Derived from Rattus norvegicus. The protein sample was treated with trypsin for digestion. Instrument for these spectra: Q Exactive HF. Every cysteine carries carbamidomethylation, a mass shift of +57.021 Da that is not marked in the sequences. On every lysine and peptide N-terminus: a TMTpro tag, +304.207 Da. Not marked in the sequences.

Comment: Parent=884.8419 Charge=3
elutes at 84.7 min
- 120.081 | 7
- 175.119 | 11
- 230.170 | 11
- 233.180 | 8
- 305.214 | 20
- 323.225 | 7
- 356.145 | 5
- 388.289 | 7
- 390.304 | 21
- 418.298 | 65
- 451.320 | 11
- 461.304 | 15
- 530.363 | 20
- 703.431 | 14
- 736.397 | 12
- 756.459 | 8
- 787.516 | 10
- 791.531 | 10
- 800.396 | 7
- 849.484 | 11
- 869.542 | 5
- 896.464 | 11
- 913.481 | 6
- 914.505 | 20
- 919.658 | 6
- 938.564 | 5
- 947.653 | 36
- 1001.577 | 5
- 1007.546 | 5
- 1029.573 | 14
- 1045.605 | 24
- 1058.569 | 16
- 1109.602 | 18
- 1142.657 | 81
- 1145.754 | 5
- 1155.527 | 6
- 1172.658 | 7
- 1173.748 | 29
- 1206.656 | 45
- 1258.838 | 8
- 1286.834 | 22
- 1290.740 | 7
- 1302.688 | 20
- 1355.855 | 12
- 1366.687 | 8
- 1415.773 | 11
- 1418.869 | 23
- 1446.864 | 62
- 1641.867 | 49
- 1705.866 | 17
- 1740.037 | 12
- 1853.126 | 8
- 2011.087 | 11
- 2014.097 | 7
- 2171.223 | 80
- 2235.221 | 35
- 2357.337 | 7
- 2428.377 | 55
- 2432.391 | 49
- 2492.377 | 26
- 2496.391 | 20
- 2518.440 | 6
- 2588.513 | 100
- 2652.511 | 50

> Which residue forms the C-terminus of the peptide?
Residue: arginine (R).

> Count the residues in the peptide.
Peptide length = 17 residues.

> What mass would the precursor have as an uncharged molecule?
2651.504 Da. Working: subtract the proton mass 1.00728 from the m/z, then multiply by 3.

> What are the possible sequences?
LPKPELCPPVLYTLM(ox)TR
Assignment confidence: secure

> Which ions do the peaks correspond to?
y_1 175.119
y_6 800.396
y_7 913.481
y_9 1109.602
y_10 1206.656
y_11 1366.687
y_14 1705.866
y_16 2235.221
b_1 418.298
b_3 947.653
b_5 1173.748
b_6 1286.834
b_7 1446.864
b_10 1740.037
b_11 1853.126
y_6-CH4SO 736.397
y_7-CH4SO 849.484
y_9-CH4SO 1045.605
y_10-CH4SO 1142.657
y_11-CH4SO 1302.688
y_12-CH4SO 1415.773
y_14-CH4SO 1641.867
y_16-CH4SO 2171.223
a_1 390.304
a_3 919.658
a_5 1145.754
a_6 1258.838
a_7 1418.869
prec 2652.511
int. PKPE 756.459
int. PKPEL 869.542
int. PKPELC 1029.573
intact tag 305.214

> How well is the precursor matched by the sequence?
The calculated m/z comes out at 884.8419, for an error of 0.0 ppm.

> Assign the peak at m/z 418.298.
At m/z 418.298: b_1, corresponding to the first residue (L), charge 1+.